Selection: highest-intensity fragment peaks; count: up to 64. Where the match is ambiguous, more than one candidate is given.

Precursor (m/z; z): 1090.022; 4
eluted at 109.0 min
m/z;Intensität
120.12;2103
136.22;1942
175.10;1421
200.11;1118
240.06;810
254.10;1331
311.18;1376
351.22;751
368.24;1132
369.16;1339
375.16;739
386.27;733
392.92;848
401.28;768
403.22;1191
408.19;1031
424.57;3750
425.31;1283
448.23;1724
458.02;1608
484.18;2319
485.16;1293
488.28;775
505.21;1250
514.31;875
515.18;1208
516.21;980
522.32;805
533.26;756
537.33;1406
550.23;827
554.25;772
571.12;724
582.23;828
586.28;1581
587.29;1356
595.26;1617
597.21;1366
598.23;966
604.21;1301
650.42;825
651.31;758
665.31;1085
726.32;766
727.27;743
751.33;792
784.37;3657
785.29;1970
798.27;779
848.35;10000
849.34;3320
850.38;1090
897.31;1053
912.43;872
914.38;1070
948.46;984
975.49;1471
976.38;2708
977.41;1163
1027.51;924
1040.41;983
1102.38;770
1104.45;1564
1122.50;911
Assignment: QASVFAPNVLILDQNM(ox)TPSAFFPSSYFTYQQPGVM(ox)SADR, 90%
Modified residues: oxidation on M16 and oxidation on M35; Formula: C196H290N48O61S2; Monoisotopic mass: 4356.0507 Da; Share of listed intensity explained: 50%; Order taken from the database: Q1-A2, S3-V4, N8-V9, I11-F22, P23-Y29, G33-V34, S36-D38
Fragment matches: {"848.35": "y8", "424.57": "y8^2+", "849.34": "y8 M+1", "976.38": "y9", "120.12": "immonium F", "448.23": "y4", "595.26": "y5", "586.28": "b6-18", "1104.45": "y10", "975.49": "y17^2+", "175.10": "y1", "369.16": "b4-17", "604.21": "b6", "505.21": "a5", "515.18": "b5-18", "977.41": "y9 M+1", "368.24": "b4-18", "200.11": "b2", "914.38": "b9", "1027.51": "b10", "751.33": "y7", "798.27": "b8-17", "533.26": "b5", "351.22": "b7^2+", "386.27": "b4"}

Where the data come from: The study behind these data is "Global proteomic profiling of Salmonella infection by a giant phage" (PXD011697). Sample: Salmonella phage SPN3US. Recorded for this sample: material: cells; medium: M9CA medium with glucose. Proteolysis: trypsin. The experiment used Orbitrap Fusion Lumos as its mass spectrometer. Fragment masses are of low resolution, good to about 0.5 m/z.